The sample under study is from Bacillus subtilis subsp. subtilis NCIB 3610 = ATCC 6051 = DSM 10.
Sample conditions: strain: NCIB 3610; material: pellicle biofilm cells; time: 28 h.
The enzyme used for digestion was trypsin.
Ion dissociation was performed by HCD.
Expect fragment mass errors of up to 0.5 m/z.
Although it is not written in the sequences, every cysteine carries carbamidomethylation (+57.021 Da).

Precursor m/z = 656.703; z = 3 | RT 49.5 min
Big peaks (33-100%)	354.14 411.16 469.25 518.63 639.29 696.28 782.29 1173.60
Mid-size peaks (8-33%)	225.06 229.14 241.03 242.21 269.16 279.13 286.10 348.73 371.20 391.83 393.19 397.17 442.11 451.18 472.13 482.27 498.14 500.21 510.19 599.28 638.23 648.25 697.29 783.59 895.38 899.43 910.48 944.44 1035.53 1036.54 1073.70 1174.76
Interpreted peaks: y3 +PVR = 371.20 | y4 +E = 500.21 | y5 +V = 599.28 | y6 +P = 696.28 | y6++ = 348.73 | y8 +DV = 910.48 | y9 +Y = 1073.70 | b4 = 498.14 | b7 +ING = 782.29 | b7++ = 391.83 | b8 +L = 895.38 | b10 +YD = 1173.60 | y3-NH3 or b6-H2O++ = 354.14 | y6 M+1 = 697.29 | b10 M+1 = 1174.76
Candidate: RILDINGLYDVPVEPVR
Certainty: confident, 99%
Mods: none
Calculated mass: 1967.0840 Da
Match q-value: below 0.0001
Taxon: Bacillus subtilis
Residues whose order the peaks leave open: R1-D4, I5-G7, P15-R17